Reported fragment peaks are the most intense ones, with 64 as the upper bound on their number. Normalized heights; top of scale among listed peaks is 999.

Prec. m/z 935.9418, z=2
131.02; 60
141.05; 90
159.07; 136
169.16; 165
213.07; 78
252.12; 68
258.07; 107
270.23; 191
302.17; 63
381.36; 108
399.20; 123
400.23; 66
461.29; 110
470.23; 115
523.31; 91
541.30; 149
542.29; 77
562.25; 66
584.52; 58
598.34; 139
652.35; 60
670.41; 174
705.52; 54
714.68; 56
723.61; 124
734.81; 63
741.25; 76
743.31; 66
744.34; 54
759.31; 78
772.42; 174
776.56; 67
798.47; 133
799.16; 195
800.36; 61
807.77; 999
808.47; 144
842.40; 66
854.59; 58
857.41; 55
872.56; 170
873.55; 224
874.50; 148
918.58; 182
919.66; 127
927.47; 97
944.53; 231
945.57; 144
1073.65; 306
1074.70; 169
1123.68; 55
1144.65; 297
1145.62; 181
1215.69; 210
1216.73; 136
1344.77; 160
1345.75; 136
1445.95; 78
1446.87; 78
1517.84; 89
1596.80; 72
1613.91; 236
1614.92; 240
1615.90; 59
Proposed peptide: SAVPATEAAEATSSHGQEK - 0.99
Modifications: none
Chemical formula: C76H123N23O32
Monoisotopic mass: 1869.8704 Da
Error: -0.7 ppm
Bond coverage: 12 of 18
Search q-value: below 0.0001
From protein: Replication factor C, subunit 5, putative (TGME49_213000, S8FBY4)
Protein positions: 120-138
Taxon: Toxoplasma gondii
Measured neutral mass: 1869.869 Da
Residues whose order the peaks leave open: S1-A2, P4-A5, G16-K19
Peak assignments: {"141.05": "b2-H2O", "159.07": "b2", "461.29": "y4", "598.34": "y5", "714.68": "y14-H2O 2+", "723.61": "y14 2+", "772.42": "y7", "798.47": "b9", "807.77": "y16 2+", "873.55": "y8", "874.50": "y8 iso1", "944.53": "y9", "945.57": "y9 iso1", "1073.65": "y10", "1074.70": "y10 iso1", "1144.65": "y11", "1145.62": "y11 iso1", "1215.69": "y12", "1216.73": "y12 iso1", "1344.77": "y13", "1345.75": "y13 iso1", "1445.95": "y14", "1446.87": "y14 iso1", "1596.80": "y16-NH3", "1613.91": "y16", "1614.92": "y16 iso1"}

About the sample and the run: Source species: Toxoplasma gondii. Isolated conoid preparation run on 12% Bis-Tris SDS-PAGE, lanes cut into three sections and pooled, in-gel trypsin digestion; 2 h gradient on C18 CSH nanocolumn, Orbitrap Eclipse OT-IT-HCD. Protease for the digest: trypsin. For these measurements the instrument was Orbitrap Eclipse. Expect fragment mass errors of up to 0.5 m/z.